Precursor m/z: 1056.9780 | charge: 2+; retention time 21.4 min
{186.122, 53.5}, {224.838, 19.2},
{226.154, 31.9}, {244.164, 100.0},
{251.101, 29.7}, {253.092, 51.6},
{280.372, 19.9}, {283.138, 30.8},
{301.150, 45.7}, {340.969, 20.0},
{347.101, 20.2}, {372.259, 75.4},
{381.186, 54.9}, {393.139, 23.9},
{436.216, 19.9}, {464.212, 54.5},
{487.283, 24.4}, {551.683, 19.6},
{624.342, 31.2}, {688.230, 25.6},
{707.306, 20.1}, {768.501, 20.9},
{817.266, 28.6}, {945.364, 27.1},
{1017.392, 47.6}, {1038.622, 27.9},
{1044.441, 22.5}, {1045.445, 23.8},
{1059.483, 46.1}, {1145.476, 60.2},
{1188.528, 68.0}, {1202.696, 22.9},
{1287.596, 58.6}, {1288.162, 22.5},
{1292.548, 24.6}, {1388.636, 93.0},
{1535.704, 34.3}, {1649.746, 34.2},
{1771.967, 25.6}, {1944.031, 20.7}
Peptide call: GKDYNFTVENM[Dioxidation]SAHDKPK
Probability: 0.85
Also possible: nothing close
Modifications: dioxidation on M11
Formula: C90H137N25O32S
Theoretical neutral mass: 2111.9582 Da
Mass error: -7.9 ppm
Explained intensity: 64%
Bonds covered: 12 of 17
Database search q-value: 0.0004
Protein's organism: Flavobacterium johnsoniae
Labelled peaks:
{186.122, 53.5} "b2", {224.838, 19.2} "?",
{226.154, 31.9} "y2-H2O", {244.164, 100.0} "y2",
{251.101, 29.7} "?", {253.092, 51.6} "HD internal",
{280.372, 19.9} "?", {283.138, 30.8} "b3-H2O",
{301.150, 45.7} "b3", {340.969, 20.0} "?",
{347.101, 20.2} "?", {372.259, 75.4} "y3",
{381.186, 54.9} "HDK internal", {393.139, 23.9} "DYN internal",
{436.216, 19.9} "a4", {464.212, 54.5} "b4",
{487.283, 24.4} "y4", {551.683, 19.6} "?",
{624.342, 31.2} "y5", {688.230, 25.6} "?",
{707.306, 20.1} "b6-H2O", {768.501, 20.9} "?",
{817.266, 28.6} "?", {945.364, 27.1} "?",
{1017.392, 47.6} "?", {1038.622, 27.9} "?",
{1044.441, 22.5} "?", {1045.445, 23.8} "?",
{1059.483, 46.1} "y9", {1145.476, 60.2} "?",
{1188.528, 68.0} "y10", {1202.696, 22.9} "?",
{1287.596, 58.6} "y11", {1288.162, 22.5} "?",
{1292.548, 24.6} "?", {1388.636, 93.0} "y12",
{1535.704, 34.3} "y13", {1649.746, 34.2} "y14",
{1771.967, 25.6} "?", {1944.031, 20.7} "?"

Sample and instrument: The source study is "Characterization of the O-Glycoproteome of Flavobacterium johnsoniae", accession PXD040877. This one is from Flavobacterium johnsoniae UW101. Experimental condition: strain: UW101; material: soluble fraction; extract: SDS-PAGE gel bands, trypsin digest. Cleavage enzyme: trypsin. MS used: Orbitrap Fusion Lumos.